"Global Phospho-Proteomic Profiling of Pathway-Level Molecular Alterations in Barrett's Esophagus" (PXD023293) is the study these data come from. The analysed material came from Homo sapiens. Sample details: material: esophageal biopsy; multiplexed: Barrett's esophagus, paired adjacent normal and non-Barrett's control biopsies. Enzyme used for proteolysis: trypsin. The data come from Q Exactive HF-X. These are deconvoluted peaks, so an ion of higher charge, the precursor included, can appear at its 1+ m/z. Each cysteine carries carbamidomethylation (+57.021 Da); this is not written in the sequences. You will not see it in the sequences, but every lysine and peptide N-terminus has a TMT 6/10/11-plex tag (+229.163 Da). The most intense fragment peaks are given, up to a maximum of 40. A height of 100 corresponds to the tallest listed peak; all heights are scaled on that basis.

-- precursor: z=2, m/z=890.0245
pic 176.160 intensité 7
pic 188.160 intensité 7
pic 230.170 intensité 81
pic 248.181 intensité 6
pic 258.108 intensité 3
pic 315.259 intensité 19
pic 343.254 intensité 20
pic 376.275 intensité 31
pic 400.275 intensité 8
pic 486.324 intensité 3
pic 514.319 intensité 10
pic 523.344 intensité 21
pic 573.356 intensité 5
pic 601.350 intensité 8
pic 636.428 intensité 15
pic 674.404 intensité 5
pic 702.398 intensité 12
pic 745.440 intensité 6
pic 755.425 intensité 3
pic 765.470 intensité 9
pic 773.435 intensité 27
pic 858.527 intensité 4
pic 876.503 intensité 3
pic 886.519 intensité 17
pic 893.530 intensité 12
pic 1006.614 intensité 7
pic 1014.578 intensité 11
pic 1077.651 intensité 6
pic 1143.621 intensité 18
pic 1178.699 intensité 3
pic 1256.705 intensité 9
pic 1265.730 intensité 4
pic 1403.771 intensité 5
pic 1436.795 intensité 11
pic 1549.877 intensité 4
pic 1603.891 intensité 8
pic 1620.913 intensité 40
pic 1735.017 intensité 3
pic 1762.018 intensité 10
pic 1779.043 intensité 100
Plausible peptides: {"GLELERSELFK": "60%", "LGELERSELFK": "35%"}
The order of two neighbouring residues is in doubt.
Neutral mass: 1778.034 Da
Annotated peaks (top candidate):
| m/z | ion |
|---|---|
| 376.275 | y1 +K |
| 523.344 | y2 +F |
| 636.428 | y3 +L |
| 765.470 | y4 +E |
| 400.275 | b2 +GL |
| 1014.578 | b7 |
| 1143.621 | b8 +E |
| 1256.705 | b9 +L |
| 1403.771 | b10 +F |
| 1779.043 | prec |
| 230.170 | whole tag |